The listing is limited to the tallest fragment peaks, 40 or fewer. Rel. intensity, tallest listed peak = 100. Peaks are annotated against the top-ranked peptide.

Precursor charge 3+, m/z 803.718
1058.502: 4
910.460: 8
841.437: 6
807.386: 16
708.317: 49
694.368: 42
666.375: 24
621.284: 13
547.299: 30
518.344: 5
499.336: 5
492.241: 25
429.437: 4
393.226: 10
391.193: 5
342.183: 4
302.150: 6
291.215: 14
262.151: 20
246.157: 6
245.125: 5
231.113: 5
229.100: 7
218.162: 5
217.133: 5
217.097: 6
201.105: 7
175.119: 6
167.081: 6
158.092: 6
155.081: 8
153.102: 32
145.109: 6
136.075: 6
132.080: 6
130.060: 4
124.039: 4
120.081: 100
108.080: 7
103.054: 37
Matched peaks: 175.12 y_1 | 262.15 y_2 | 391.19 y_3 | 492.24 y_4 | 621.28 y_5 | 708.32 y_6 | 807.39 y_7 | 246.16 b_1 | 393.23 b_2 | 547.30 b_4 | 694.37 b_5 | 841.44 b_6 | 158.09 y_1-17 | 245.13 y_2-17 | 910.46 b_7-18 | 218.16 a_1 | 666.38 a_5 | 155.08 internal PG | 201.11 internal PM-28 | 229.10 internal PM | 302.15 internal FPG | 342.18 internal PML | 120.08 imm(F) | 145.11 whole tag
Proposed peptides:
#1 [iTRAQ4plex]-TFPGFFSPMLGEFVSETESR (fairly confident)
PTMs: an iTRAQ 4-plex tag on the N-terminus
Chemical formula: C108[13C]3H161N24[15N]O33S
Theoretical neutral mass: 2408.1480 Da
Bonds covered: 12 of 19
Species: Homo sapiens

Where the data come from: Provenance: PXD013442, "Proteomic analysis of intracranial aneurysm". The sample was obtained from Homo sapiens. Sample details: material: brain vessel tissue; groups in itraq mix: control and three intracranial aneurysm subgroups (pooled). The proteins underwent trypsin digestion. Fragmentation: HCD; instrument: LTQ Orbitrap.